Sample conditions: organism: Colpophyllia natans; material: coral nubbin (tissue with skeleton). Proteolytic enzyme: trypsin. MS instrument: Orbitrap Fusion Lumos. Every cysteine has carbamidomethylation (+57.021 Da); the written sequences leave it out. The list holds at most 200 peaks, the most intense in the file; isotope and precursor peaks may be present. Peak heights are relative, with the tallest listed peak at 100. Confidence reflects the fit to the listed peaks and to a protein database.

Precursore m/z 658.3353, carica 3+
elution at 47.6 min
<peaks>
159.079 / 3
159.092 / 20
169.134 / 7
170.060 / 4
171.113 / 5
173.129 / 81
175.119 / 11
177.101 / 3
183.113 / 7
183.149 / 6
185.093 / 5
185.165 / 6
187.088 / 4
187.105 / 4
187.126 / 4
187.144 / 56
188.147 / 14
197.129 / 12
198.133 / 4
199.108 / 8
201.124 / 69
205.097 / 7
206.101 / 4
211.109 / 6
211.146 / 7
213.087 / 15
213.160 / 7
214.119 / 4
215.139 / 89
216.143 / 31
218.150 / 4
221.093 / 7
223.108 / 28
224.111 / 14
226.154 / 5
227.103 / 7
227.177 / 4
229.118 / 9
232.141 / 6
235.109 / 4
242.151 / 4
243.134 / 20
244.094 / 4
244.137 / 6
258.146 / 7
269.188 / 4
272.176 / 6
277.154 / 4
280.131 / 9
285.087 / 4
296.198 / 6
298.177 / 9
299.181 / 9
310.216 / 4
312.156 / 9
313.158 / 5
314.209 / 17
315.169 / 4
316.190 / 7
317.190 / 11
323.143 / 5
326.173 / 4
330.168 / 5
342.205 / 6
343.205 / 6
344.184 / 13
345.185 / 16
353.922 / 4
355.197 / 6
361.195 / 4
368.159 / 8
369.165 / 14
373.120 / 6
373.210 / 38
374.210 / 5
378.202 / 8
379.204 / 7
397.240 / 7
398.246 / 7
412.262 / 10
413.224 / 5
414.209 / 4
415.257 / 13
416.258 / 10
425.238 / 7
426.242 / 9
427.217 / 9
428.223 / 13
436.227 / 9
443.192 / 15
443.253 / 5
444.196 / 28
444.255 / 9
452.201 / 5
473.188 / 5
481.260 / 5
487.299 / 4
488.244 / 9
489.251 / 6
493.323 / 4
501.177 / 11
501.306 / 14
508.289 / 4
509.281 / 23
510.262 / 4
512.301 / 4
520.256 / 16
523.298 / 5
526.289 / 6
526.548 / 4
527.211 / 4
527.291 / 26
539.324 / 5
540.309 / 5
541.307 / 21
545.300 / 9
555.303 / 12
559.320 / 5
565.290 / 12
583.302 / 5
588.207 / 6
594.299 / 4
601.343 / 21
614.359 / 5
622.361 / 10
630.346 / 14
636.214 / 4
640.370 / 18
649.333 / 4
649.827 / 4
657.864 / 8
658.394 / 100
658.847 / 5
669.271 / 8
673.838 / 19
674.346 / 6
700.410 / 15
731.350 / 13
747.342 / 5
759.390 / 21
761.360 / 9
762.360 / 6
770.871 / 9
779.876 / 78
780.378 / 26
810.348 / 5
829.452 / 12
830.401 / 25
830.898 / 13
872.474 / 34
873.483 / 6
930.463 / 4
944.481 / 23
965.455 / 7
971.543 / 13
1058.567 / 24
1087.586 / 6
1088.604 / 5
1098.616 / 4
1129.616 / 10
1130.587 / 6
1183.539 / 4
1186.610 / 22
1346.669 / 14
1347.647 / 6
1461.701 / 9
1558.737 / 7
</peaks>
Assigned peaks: y3 = 373.210; y3^2 = 187.105; y4 = 501.306; y5 = 630.346; y6 = 759.390; y7 = 872.474; y8 = 971.543; y9 = 1058.567; y10 = 1129.616; y12 = 1346.669; y12^2 = 673.838; y13 = 1461.701; y13^2 = 731.350; y14 = 1558.737; y14^2 = 779.876; y15^2 = 830.401; b2 = 201.124; b3 = 314.209; b4 = 415.257; b5 = 512.301; y2-H2O = 258.146; y3-H2O = 355.197; y4-H2O^2 = 242.151; y7-NH3^2 = 428.223; y14-H2O^2 = 770.871; b2-H2O = 183.113; b3-H2O = 296.198; b4-H2O = 397.240; a2 = 173.129; GASV internal = 315.169; VLE internal = 342.205; PDC internal = 373.120; LTPD internal = 427.217; PDCGA internal = 501.177; PDCGAS internal = 588.207; y3 isotope = 374.210; y12^2 isotope = 674.346; y14^2 isotope = 780.378; y15^2 isotope = 830.898; y7 isotope = 873.483
Best hit: SLLTPDCGASVLEEKPEK
ID confidence: 0.99
Other possibilities: n/a
Molecular formula: C84H141N21O31S; Error: +0.9 ppm; Neutral mass: 1971.984 Da; Residues whose order the peaks leave open: S1-L2, C7-G8, P16-K18